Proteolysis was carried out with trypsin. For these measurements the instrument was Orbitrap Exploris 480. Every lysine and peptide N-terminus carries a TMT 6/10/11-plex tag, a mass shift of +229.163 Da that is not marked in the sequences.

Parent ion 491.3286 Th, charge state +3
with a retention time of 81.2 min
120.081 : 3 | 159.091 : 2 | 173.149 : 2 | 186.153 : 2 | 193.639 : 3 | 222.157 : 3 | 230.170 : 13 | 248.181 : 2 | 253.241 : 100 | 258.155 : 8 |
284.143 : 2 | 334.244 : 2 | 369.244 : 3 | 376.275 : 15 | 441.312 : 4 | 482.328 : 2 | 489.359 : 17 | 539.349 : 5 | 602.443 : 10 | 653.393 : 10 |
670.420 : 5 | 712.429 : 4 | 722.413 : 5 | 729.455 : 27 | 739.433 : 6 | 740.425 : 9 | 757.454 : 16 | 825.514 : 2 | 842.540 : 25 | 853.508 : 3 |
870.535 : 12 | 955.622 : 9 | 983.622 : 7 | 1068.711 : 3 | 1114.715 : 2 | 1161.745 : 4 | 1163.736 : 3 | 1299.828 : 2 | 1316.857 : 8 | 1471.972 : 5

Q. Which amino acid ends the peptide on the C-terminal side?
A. It is lysine (K).

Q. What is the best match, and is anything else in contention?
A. RLGNSLLLK (firm, 99%)

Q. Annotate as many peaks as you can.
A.
| m/z | ion |
|---|---|
| 729.455 | a5 |
| 842.540 | a6 |
| 489.359 | y2 |
| 757.454 | b5 |
| 376.275 | y1 |
| 230.170 | cleaved tag |
| 870.535 | b6 |
| 602.443 | y3 |
| 653.393 | b4-NH3 |
| 955.622 | y7-H2O |
| 740.425 | b5-NH3 |
| 983.622 | b7 |
| 670.420 | b4 |
| 539.349 | b3-NH3 |
| 1471.972 | prec |
| 853.508 | b6-NH3 |
| 193.639 | b1++ |
| 482.328 | b2-NH3 |

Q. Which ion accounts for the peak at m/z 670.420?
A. You are looking at b4 at m/z 670.420, which corresponds to the first 4 residues (RLGN), charge 1+.

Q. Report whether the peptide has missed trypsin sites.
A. 1, located after R1.

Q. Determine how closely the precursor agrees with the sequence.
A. Taking 491.3290 as the calculated m/z, the error equals -0.8 ppm.